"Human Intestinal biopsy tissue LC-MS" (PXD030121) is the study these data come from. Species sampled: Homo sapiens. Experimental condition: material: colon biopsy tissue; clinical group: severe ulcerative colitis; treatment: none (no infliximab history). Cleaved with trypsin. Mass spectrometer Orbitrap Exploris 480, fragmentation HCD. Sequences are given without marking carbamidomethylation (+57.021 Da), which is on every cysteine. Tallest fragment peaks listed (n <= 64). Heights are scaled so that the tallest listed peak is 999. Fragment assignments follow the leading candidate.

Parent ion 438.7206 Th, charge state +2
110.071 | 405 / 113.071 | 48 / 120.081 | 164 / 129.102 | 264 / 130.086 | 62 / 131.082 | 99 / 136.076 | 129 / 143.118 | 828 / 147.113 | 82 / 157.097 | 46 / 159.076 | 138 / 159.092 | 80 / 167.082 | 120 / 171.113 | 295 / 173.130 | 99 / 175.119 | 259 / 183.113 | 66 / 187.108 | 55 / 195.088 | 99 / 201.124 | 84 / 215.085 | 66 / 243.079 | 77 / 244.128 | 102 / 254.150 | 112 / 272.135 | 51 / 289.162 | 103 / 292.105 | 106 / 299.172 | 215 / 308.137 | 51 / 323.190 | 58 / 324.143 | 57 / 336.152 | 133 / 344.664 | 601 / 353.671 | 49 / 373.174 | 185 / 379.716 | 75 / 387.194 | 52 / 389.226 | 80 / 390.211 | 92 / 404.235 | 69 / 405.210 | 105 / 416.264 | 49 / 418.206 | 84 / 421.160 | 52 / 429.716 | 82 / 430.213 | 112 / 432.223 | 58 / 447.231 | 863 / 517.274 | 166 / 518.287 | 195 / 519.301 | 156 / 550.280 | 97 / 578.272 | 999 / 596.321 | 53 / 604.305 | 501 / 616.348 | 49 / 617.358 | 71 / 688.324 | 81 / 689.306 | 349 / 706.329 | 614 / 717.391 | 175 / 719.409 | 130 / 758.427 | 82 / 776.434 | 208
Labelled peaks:
ion	m/z
internal GT-28	131.082
a2	143.118
internal GT	159.076
b2	171.113
y1	175.119
y2-17	272.135
y2	289.162
b3	299.172
y6-18^2+	344.664
y6^2+	353.671
y3	390.211
parent-18^2+	429.716
b4	430.213
y4	447.231
y5	578.272
y6-18	688.324
y6-17	689.306
y6	706.329
Hits:
1. GLQMGTNR, 99%
PTMs: none; Formula: C34H61N13O12S; Calculated mass: 875.4283 Da; Precursor error: -1.9 ppm; Cleavages seen: 6 of 7; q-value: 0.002; From protein: Transgelin-2 (TAGLN2, P37802); Protein positions: 175-182; Species: Homo sapiens; Neutral mass: 875.427 Da; Cleavage: one end was not made by the enzyme; Order taken from the database: G1-L2